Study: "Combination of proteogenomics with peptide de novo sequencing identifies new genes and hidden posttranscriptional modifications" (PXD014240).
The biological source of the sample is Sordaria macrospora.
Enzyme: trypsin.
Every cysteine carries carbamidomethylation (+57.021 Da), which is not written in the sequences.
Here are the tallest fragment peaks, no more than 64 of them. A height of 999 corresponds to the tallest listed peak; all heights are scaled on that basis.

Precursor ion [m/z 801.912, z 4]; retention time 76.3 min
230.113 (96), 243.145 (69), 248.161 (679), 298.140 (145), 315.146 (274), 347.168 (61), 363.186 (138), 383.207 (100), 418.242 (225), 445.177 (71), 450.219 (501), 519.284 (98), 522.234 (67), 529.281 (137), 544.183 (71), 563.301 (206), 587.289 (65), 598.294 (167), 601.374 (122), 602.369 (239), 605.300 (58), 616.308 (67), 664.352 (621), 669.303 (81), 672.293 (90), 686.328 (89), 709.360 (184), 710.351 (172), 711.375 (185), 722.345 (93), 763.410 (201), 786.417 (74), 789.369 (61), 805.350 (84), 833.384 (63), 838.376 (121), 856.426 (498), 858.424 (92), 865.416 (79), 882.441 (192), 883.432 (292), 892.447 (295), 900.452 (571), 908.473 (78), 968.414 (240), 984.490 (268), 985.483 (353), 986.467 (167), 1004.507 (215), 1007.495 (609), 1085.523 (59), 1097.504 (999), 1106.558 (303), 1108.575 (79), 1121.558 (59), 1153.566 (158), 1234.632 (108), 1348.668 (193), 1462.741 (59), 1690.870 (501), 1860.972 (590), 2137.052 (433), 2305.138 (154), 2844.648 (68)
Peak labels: 230.113 -> int. TQ; 243.145 -> int. NK; 248.161 -> y2; 298.140 -> int. PAE; 315.146 -> int. WQ; 363.186 -> y3; 383.207 -> b3-18; 450.219 -> y4; 529.281 -> b4; 563.301 -> y5; 598.294 -> b5-18; 616.308 -> b5; 664.352 -> y6; 711.375 -> b6-18; 763.410 -> y7; 786.417 -> b7; 882.441 -> b8-18; 883.432 -> b8-17; 892.447 -> y8; 900.452 -> b8; 1004.507 -> y18(2+); 1007.495 -> y9; 1106.558 -> y10; 1234.632 -> y11; 1690.870 -> y15; 1860.972 -> y17; 2137.052 -> y19; 2305.138 -> y21
Suggested sequence: LTWQSIGNPAEM(ox)GITQLNKVDEVTISDTK (high, 99%)
PTMs: oxidation on M12
Calculated monoisotopic mass: 3203.6020 Da
Protein: Uncharacterized protein (SMACR_05542, A0A8S9A1P9)
Residues: 120-148
Taxon: Sordaria macrospora
Precursor neutral mass: 3203.619 Da